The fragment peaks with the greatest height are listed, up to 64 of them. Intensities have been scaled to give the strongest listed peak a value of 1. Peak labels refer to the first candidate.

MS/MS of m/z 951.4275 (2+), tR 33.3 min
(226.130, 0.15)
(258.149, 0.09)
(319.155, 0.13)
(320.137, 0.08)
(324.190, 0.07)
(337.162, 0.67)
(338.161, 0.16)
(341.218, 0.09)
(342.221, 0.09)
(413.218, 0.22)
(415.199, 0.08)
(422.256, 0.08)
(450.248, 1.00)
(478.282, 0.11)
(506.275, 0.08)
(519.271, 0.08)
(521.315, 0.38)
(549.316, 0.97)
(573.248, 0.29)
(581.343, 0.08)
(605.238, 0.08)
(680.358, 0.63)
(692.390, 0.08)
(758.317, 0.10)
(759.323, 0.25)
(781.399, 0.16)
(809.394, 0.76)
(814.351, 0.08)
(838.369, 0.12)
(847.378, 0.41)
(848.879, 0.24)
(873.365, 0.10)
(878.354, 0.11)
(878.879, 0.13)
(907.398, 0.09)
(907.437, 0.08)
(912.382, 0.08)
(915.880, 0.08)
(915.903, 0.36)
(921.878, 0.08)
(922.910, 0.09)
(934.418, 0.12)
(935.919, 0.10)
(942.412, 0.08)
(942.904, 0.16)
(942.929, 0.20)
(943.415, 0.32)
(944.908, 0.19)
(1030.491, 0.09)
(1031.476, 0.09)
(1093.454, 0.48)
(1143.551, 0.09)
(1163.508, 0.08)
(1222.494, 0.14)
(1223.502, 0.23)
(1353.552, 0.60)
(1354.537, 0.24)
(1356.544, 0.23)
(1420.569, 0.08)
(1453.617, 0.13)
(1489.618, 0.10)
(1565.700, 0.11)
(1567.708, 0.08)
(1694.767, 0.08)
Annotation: y3 at 413.218, y4 at 573.248, y5 at 759.323, y6 at 873.365, y8 at 1093.454, y9 at 1222.494, y10 at 1353.552, y12 at 1565.700, y13++ at 847.378, y14++ at 915.903, b3 at 337.162, b4 at 450.248, b5 at 549.316, b6 at 680.358, b7 at 809.394, b12 at 1489.618, b14++ at 878.354, y2-H2O at 258.149, y13-H2O++ at 838.369, y14-NH3++ at 907.398, b3-H2O at 319.155, b3-NH3 at 320.137, a7 at 781.399, p-H2O++ at 942.412, p-NH3++ at 942.904, internal-QLV at 341.218, internal-HQLV at 478.282
First choice: AHQLVMEGYNWC[Carbamidomethyl]HEK - confident
Formula: C83H120N24O24S2
Calculated monoisotopic mass: 1900.8349 Da
Backbone bonds with an ion: 12 of 14
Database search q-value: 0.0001
Precursor neutral mass: 1900.840 Da
Residues whose order the peaks leave open: G8-Y9, H13-E14

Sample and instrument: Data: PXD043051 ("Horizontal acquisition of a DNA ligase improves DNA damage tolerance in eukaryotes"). The sample originates from Adineta vaga. Sample details: material: whole animal soluble protein extract. Proteins were proteolysed with trypsin. For these measurements the instrument was timsTOF Pro.